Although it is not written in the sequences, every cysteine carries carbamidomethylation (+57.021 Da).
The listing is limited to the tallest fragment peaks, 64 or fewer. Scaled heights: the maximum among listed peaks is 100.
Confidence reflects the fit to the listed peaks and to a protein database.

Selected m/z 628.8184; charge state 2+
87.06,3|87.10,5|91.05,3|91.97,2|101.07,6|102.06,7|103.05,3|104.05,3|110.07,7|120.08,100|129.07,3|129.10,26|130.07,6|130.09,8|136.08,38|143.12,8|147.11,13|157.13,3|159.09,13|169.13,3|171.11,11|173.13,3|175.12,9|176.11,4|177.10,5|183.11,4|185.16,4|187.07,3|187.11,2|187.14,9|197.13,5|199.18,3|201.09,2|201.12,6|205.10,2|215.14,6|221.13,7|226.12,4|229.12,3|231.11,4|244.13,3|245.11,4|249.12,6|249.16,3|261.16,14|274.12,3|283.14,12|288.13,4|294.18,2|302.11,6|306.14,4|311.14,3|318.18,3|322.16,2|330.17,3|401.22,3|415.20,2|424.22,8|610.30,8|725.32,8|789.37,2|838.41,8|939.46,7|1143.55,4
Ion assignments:
147.11 y1
261.16 y2
424.22 y3
610.30 y4
725.32 y5
838.41 y6
939.46 y7
1143.55 y9
171.11 b2
318.18 b3
129.10 y1-H2O
130.09 y1-NH3
244.13 y2-NH3
401.22 b4-H2O
143.12 a2
177.10 internal-GF-CO
187.14 internal-TL-CO
197.13 internal-TL-H2O
201.12 internal-LD-CO
205.10 internal-GF
215.14 internal-TL
221.13 internal-FT-CO
229.12 internal-LD
231.11 internal-FT-H2O
249.12 internal-FT
274.12 internal-DW-CO
288.13 internal-GFT-H2O
302.11 internal-DW
306.14 internal-GFT
330.17 internal-TLD
415.20 internal-LDW
87.06 imm. N
120.08 imm. F
136.08 imm. Y
159.09 imm. W
First choice: LGFTLDWYNK
Certainty: very likely
Mods: none | Elemental formula: C61H85N13O16 | Calculated mass: 1255.6237 Da | Share of listed intensity explained: 75% | Cleavages seen: 9 of 9 | Observed mass: 1255.622 Da | Residues the ladder does not order: none

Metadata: The sample was digested using trypsin. Spectra were acquired by HCD fragmentation; the instrument was Q Exactive.